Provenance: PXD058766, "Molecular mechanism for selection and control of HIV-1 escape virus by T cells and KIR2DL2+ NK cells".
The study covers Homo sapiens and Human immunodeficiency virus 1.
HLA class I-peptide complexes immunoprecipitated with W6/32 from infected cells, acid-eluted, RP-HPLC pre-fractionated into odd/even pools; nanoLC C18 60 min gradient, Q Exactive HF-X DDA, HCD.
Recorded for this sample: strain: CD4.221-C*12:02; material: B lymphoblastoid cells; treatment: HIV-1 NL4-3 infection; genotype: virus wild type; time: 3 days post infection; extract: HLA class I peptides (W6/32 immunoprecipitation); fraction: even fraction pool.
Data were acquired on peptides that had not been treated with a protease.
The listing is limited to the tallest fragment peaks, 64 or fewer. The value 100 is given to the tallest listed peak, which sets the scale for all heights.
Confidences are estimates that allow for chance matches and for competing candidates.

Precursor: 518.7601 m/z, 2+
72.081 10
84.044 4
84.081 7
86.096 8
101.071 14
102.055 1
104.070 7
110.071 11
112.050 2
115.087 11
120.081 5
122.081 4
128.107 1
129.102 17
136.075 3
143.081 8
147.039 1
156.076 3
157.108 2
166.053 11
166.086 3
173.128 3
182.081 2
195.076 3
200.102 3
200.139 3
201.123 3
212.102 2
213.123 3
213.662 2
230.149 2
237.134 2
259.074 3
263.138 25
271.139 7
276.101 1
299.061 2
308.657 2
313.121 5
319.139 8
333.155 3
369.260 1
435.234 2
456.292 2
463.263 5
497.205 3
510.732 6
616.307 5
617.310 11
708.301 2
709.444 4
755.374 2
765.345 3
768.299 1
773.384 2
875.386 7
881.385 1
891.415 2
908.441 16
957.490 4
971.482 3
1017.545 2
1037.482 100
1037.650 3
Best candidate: VTKPNPSFM[Oxidation], probable
Modifications: oxidation on M9
Chemical formula: C46H73N11O14S
Theoretical neutral mass: 1035.5059 Da
Error: -0.3 ppm
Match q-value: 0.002
Protein: Protein phosphatase Slingshot homolog 2 (SSH2, Q76I76)
Position in protein: 428-436
Organism: Homo sapiens
Stretches of unproven order: V1-T2, P4-N5, P6-S7
Peaks accounted for: 166.05 (y1 +M[Oxidation]) | 313.12 (y2 +F) | 497.21 (y4 +PS) | 708.30 (y6 +PN) | 201.12 (b2 +VT) | 102.06 (y1-CH4SO) | 173.13 (a2) | 72.08 (immonium V) | 84.08 (immonium K-NH3) | 120.08 (immonium F)